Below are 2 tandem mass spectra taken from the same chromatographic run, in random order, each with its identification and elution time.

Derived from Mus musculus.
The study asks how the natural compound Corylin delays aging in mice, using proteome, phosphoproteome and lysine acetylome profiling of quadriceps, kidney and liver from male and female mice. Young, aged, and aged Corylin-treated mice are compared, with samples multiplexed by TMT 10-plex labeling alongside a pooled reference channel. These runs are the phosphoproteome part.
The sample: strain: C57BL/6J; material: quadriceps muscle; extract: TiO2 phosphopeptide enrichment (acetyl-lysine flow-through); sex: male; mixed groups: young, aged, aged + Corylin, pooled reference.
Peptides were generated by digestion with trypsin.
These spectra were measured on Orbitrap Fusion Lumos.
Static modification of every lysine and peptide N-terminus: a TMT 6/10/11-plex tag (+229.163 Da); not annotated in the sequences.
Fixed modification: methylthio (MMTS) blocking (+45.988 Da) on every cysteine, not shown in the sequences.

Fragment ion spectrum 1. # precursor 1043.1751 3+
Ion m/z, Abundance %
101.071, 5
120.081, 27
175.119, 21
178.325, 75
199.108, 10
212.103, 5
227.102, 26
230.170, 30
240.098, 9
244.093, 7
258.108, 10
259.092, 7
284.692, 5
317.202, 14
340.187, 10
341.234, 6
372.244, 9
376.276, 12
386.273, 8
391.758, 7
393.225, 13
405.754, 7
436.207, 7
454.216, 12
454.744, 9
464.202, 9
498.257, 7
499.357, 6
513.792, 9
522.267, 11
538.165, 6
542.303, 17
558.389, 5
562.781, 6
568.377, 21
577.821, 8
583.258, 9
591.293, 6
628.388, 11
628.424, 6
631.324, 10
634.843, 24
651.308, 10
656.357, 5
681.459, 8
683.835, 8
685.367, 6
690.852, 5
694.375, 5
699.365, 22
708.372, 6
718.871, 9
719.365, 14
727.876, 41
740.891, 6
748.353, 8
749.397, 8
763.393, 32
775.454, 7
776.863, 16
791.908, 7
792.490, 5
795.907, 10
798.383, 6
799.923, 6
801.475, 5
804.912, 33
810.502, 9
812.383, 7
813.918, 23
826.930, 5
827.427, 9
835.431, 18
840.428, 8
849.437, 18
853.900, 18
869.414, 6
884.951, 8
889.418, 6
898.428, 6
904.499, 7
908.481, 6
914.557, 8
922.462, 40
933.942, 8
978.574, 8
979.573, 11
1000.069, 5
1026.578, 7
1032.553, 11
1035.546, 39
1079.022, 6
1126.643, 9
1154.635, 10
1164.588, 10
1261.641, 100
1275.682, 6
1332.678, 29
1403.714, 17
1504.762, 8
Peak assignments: 175.119 y1; 393.225 y3; 522.267 y4; 651.308 y5; 835.431 y7; 922.462 y8; 1035.546 y9; 1164.588 y10; 1261.641 y11; 631.324 y11++; 1332.678 y12; 1403.714 y13; 1504.762 y14; 386.273 b1; 499.357 b2; 908.481 b5; 454.744 b5++; 498.257 b6++; 562.781 b7++; 591.293 b8++; 683.835 b10++; 748.353 b11++; 776.863 b12++; 812.383 b13++; 898.428 b15++; 933.942 b16++; 568.377 b3-H3PO4; 284.692 b3-H3PO4++; 681.459 b4-H3PO4; 341.234 b4-H3PO4++; 810.502 b5-H3PO4; 405.754 b5-H3PO4++; 1026.578 b7-H3PO4; 513.792 b7-H3PO4++; 542.303 b8-H3PO4++; 1154.635 b9-H3PO4; 577.821 b9-H3PO4++; 634.843 b10-H3PO4++; 699.365 b11-H3PO4++; 727.876 b12-H3PO4++; 763.393 b13-H3PO4++; 813.918 b14-H3PO4++; 853.900 b14-H2O++; 849.437 b15-H3PO4++; 889.418 b15-H2O++; 884.951 b16-H3PO4++; 199.108 int(PE-CO); 227.102 int(PE); 240.098 int(EGA-H2O); 244.093 int(NE); 258.108 int(EGA); 259.092 int(EE); 340.187 int(PEL); 120.081 F immonium; 230.170 tag ion
Peptide matches:
1) RLS[Phospho]LESEGANEGATAAPELSALEEAFR (prob. 0.99)
Eluted at 77.8 min

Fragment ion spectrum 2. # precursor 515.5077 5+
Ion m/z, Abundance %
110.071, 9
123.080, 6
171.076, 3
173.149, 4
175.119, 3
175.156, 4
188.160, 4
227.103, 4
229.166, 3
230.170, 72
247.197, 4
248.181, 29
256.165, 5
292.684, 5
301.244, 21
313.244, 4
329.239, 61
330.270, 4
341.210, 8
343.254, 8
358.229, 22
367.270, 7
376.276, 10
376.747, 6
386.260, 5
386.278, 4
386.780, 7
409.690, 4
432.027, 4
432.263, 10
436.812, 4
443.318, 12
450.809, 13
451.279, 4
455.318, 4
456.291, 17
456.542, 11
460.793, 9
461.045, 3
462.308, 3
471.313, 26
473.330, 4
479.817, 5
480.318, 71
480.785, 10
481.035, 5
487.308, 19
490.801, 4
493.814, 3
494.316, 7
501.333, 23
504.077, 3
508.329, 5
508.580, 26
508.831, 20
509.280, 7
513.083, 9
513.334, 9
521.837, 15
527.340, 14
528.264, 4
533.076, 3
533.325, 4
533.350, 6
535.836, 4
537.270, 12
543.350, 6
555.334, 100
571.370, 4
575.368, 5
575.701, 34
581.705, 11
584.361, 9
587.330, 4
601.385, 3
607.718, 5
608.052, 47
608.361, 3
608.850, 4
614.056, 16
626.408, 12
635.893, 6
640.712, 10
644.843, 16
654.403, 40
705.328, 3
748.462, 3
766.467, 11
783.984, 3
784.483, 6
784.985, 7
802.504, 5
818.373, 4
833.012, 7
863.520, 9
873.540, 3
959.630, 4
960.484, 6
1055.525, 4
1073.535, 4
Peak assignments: 376.276 y1; 367.270 y2++; 959.630 y4; 480.318 y4++; 608.361 y9+++; 640.712 y10+++; 329.239 b1; 555.334 b3; 654.403 b4; 471.313 y4-H2O++; 521.837 y5-H3PO4++; 571.370 y6-H3PO4++; 635.893 y7-H3PO4++; 301.244 a1; 527.340 a3; 626.408 a4; 584.361 int(PKE); 230.170 tag ion
Peptide matches:
1) VPEVPPKEVT[Phospho]PEKK (prob. 0.99)
Eluted at 44.5 min